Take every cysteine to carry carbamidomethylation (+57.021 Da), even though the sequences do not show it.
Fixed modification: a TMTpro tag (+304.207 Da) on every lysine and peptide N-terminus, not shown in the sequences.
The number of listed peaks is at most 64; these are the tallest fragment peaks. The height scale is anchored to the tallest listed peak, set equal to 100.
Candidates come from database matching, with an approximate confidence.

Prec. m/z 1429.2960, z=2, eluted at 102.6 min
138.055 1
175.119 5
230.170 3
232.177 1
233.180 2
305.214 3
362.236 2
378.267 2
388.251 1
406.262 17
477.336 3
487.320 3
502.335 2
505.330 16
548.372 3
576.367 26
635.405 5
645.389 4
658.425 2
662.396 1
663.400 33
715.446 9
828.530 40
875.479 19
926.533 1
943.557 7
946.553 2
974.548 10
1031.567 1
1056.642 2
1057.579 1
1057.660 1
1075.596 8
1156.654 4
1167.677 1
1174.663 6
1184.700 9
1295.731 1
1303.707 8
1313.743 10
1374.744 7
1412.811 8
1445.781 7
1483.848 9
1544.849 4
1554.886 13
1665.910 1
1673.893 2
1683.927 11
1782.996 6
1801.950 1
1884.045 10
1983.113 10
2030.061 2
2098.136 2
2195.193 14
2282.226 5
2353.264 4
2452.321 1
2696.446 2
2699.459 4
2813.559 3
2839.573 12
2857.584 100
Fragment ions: 175.12 [y1] | 502.34 [y4] | 658.43 [y6] | 715.45 [y7] | 828.53 [y8] | 943.56 [y9] | 1056.64 [y10] | 1184.70 [y11] | 1313.74 [y12] | 1412.81 [y13] | 1483.85 [y14] | 1554.89 [y15] | 1683.93 [y16] | 1783.00 [y17] | 1884.05 [y18] | 1983.11 [y19] | 2098.14 [y20] | 2195.19 [y21] | 2282.23 [y22] | 2353.26 [y23] | 2452.32 [y24] | 406.26 [b1] | 505.33 [b2] | 576.37 [b3] | 663.40 [b4] | 875.48 [b6] | 974.55 [b7] | 1075.60 [b8] | 1174.66 [b9] | 1303.71 [b10] | 1374.74 [b11] | 1445.78 [b12] | 1544.85 [b13] | 1673.89 [b14] | 1801.95 [b15] | 2030.06 [b17] | 926.53 [y9-NH3] | 1167.68 [y11-NH3] | 1295.73 [y12-H2O] | 1665.91 [y16-H2O] | 487.32 [b2-H2O] | 645.39 [b4-H2O] | 1057.58 [b8-H2O] | 1156.65 [b9-H2O] | 378.27 [a1] | 477.34 [a2] | 548.37 [a3] | 635.41 [a4] | 946.55 [a7] | 2857.58 [parent] | 305.21 [cleaved tag]
Candidate sequences:
* TVASPDVTVEAAVEQIDIGGVTLLR - 99%
Calculated monoisotopic mass: 2856.5769 Da; Mass error: +0.2 ppm; Share of listed intensity explained: 93%; Bond coverage: 21 of 24; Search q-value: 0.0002; Measured neutral mass: 2856.577 Da; Residues whose order the peaks leave open: G20-V21, T22-L24

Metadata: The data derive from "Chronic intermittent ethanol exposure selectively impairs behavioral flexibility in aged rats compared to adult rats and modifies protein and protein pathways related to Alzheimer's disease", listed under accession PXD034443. Sample origin: Rattus norvegicus. Recorded for this sample: material: hippocampus; time: aged (70 weeks old at start); tmt mix: ethanol gavage and water gavage rats; fraction: 22. The peptides come from proteins digested with trypsin. Measurements were performed with Q Exactive HF as the instrument.